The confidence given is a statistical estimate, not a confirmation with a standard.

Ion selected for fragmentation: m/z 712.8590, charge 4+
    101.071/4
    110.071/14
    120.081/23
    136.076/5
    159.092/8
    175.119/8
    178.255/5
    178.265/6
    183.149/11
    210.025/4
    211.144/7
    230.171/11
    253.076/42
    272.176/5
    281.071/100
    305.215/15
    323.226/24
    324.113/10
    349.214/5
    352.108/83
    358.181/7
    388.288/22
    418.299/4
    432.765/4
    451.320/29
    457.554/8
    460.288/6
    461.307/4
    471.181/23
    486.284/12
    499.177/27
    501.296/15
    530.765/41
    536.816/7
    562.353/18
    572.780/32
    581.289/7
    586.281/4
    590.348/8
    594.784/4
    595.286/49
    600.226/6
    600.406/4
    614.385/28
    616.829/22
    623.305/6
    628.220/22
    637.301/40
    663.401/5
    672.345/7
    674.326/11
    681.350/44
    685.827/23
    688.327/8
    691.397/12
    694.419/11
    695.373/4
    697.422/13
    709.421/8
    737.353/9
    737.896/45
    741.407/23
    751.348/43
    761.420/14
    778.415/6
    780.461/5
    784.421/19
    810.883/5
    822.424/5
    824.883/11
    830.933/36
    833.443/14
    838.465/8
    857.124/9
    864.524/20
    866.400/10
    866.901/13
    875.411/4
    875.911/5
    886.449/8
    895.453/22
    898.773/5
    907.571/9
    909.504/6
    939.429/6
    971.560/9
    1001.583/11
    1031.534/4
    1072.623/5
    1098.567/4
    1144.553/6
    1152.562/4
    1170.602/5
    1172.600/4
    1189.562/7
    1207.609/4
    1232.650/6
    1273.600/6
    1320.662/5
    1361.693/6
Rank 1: [+304.2071]-RGHNEMDEPMFTQPLM[+15.9949]YK[+304.2071] (confidence 99%)
PTMs: a TMTpro tag on the N-terminus, oxidation on M16 and a TMTpro tag on K18
Chemical formula: C112[13C]14H196N28[15N]4O36S3
Precursor mass error: +2.3 ppm
Cleavages seen: 10 of 17
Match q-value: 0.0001
Source protein: 2-oxoglutarate dehydrogenase-like, mitochondrial (Ogdhl, E9Q7L0)
Location: 517-534
Stretches of unproven order: R1-D7, P14-L15
Labelled peaks:
- y1, 451.32
- y2, 614.39
- y3, 761.42
- y5, 971.56
- y5^2, 486.28
- b7, 1144.55
- b7^2, 572.78
- b8, 1273.60
- b8^2, 637.30
- b9^2, 685.83
- b9^3, 457.55
- b10^2, 751.35
- b11^2, 824.88
- b12^2, 875.41
- b13^2, 939.43
- y3-CH4SO, 697.42
- b12-H2O^2, 866.40
- b12-NH3^2, 866.90
- internal PLM[+15.9949], 358.18
- imm(Q), 101.07
- imm(H), 110.07
- imm(F), 120.08
- imm(Y), 136.08
- intact tag, 305.22
- b12^2 isotope, 875.91

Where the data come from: The material is from Mus musculus. Conditions of this sample: material: heart. Enzymatic digestion was performed using trypsin. Spectra were acquired by HCD fragmentation; the instrument was Orbitrap Fusion Lumos.